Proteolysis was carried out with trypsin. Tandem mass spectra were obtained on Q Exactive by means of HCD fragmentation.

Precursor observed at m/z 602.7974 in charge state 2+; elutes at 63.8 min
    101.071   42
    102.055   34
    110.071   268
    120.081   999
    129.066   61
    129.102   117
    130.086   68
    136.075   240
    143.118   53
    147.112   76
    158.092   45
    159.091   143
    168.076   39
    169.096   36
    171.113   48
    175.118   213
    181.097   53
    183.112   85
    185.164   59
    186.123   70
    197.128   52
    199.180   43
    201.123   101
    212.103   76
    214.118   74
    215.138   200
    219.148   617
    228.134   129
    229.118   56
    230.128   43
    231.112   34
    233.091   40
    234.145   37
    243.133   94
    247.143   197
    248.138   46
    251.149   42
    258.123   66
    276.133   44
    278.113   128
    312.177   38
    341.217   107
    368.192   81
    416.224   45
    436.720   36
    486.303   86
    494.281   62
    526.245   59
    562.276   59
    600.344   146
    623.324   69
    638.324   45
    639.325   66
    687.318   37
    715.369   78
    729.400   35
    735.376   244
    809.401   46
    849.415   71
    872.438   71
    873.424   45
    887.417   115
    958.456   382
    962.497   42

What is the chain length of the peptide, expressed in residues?
11 residues long.

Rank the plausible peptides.
FVAGDDNPLTR
Conf.: high
Other contenders: none

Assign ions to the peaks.
int. AG-CO 101.071; imm(F) 120.081; int. AG 129.066; int. VA-CO 143.118; y1-NH3 158.092; int. VA 171.113; y1 175.118; int. LT-H2O 197.128; int. NP 212.103; int. LT 215.138; a2 219.148; int. VAG 228.134; b2 247.143; y4 486.303; y5 600.344; y6 715.369; y8 887.417; y9 958.456

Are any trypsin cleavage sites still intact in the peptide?
None.

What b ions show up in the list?
b2.

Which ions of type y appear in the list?
y1, y4, y5, y6, y8 and y9.